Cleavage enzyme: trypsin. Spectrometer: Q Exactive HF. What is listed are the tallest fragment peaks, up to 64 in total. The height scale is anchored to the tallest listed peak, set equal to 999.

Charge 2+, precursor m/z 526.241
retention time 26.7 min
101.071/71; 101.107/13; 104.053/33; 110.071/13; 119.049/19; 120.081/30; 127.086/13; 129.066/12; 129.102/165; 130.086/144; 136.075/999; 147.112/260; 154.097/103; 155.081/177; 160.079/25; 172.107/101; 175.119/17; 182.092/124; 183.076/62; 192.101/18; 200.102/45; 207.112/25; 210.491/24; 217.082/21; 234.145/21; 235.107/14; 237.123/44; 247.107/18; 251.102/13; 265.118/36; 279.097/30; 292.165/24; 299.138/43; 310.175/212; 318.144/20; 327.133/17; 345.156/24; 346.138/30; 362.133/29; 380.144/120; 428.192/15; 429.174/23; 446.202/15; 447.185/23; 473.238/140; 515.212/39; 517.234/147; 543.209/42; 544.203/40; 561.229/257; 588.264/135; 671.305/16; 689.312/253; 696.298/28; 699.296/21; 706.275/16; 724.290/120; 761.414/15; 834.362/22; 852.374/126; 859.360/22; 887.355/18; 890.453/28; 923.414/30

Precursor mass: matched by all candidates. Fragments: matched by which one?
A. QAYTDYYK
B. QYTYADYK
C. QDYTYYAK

Best fit: A

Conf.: 99%
Peak labels: 101.071 [a1]; 101.107 [immonium K]; 129.102 [y1-H2O]; 130.086 [y1-NH3]; 136.075 [immonium Y]; 147.112 [y1]; 172.107 [a2]; 182.092 [b2-H2O]; 183.076 [b2-NH3]; 200.102 [b2]; 207.112 [internal-AY-CO]; 217.082 [internal-TD]; 235.107 [internal-AY]; 237.123 [internal-YT-CO]; 247.107 [internal-YT-H2O]; 251.102 [internal-DY-CO]; 265.118 [internal-YT]; 279.097 [internal-DY]; 292.165 [y2-H2O]; 299.138 [internal-YY-CO]; 310.175 [y2]; 327.133 [internal-YY]; 345.156 [y5^2+]; 346.138 [b3-NH3]; 362.133 [internal-YTD-H2O]; 380.144 [internal-YTD]; 446.202 [b4-H2O]; 447.185 [b4-NH3]; 473.238 [y3]; 517.234 [precursor-H2O^2+]; 543.209 [internal-YTDY]; 561.229 [b5-H2O]; 588.264 [y4]; 671.305 [y5-H2O]; 689.312 [y5]; 724.290 [b6-H2O]; 834.362 [y6-H2O]; 852.374 [y6]; 887.355 [b7-H2O]; 923.414 [y7]